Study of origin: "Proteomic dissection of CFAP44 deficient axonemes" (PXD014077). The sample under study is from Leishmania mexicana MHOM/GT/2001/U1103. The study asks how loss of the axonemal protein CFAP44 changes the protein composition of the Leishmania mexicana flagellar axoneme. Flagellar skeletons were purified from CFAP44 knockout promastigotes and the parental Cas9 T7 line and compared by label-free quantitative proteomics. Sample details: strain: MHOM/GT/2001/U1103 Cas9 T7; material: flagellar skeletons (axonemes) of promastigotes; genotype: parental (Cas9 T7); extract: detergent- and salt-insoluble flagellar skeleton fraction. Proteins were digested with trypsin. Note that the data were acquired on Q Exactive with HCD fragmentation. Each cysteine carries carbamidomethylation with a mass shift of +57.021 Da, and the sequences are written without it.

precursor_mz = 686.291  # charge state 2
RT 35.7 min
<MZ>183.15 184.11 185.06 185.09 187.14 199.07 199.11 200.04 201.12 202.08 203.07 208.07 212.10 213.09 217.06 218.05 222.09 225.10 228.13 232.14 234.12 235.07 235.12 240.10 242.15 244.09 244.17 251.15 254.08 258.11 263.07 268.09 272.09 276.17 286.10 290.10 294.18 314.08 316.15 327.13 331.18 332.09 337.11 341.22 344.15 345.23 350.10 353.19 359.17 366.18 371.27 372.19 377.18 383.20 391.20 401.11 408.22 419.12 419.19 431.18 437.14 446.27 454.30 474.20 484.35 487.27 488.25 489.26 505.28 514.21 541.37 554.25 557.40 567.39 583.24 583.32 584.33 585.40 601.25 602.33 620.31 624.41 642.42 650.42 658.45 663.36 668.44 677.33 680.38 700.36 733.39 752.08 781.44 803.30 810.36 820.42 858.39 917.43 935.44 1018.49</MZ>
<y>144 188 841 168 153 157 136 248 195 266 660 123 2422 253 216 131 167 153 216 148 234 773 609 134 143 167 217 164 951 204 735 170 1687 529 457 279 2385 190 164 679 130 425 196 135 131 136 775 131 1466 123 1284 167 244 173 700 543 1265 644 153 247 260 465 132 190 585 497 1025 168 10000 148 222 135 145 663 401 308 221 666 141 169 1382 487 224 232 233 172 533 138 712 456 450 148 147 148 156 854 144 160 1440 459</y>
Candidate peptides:
  DSSM[Oxidation]DSLDPNFK [secure, 99%]
Cleavages seen: 9 of 11
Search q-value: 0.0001
Taxon: Leishmania mexicana
Precursor neutral mass: 1370.567 Da
Stretches of unproven order: D1-S2, F11-K12
Fragment ions:
m/z 294.18: y2
m/z 408.22: y3
m/z 505.28: y4
m/z 620.31: y5
m/z 733.39: y6
m/z 820.42: y7
m/z 935.44: y8
m/z 203.07: b2
m/z 290.10: b3
m/z 437.14: b4
m/z 276.17: y2-H2O
m/z 391.20: y3-NH3
m/z 487.27: y4-H2O
m/z 488.25: y4-NH3
m/z 917.43: y8-H2O
m/z 1018.49: y9-CH4SO
m/z 185.06: b2-H2O
m/z 272.09: b3-H2O
m/z 419.12: b4-H2O
m/z 184.11: int(PN-CO)
m/z 185.09: int(DP-CO)
m/z 201.12: int(SL)
m/z 212.10: int(PN)
m/z 213.09: int(DP)
m/z 217.06: int(SM[Oxidation]-H2O)
m/z 235.07: int(SM[Oxidation])
m/z 263.07: int(M[Oxidation]D)
m/z 316.15: int(DSL)
m/z 327.13: int(DPN)
m/z 332.09: int(SM[Oxidation]D-H2O)
m/z 350.10: int(SM[Oxidation]D)
m/z 359.17: int(PNF)
m/z 431.18: int(DSLD)
m/z 474.20: int(DPNF)